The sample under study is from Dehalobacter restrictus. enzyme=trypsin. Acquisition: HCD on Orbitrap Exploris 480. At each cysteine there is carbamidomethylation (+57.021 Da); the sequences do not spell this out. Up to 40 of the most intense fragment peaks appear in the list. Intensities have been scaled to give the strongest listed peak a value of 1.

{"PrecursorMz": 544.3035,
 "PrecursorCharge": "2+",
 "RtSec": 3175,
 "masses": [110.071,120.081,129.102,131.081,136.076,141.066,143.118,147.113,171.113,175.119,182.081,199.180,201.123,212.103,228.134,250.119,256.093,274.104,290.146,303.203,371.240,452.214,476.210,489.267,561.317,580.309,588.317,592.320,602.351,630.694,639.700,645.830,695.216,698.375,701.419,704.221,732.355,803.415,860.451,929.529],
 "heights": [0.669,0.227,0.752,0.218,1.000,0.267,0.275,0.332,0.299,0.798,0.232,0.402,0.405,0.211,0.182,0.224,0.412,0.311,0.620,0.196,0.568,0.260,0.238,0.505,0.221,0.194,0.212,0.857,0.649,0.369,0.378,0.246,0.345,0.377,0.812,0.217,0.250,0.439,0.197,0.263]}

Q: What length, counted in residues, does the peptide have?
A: 11 residues in total.

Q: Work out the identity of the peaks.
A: 147.113 (y1), 303.203 (y3), 489.267 (y5), 602.351 (y6), 701.419 (y7), 929.529 (y9), 274.104 (b3), 129.102 (y1-H2O), 141.066 (b2-H2O), 256.093 (b3-H2O), 131.081 (a2)

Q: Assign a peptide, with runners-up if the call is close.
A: GTDIVLGEGVK (99%)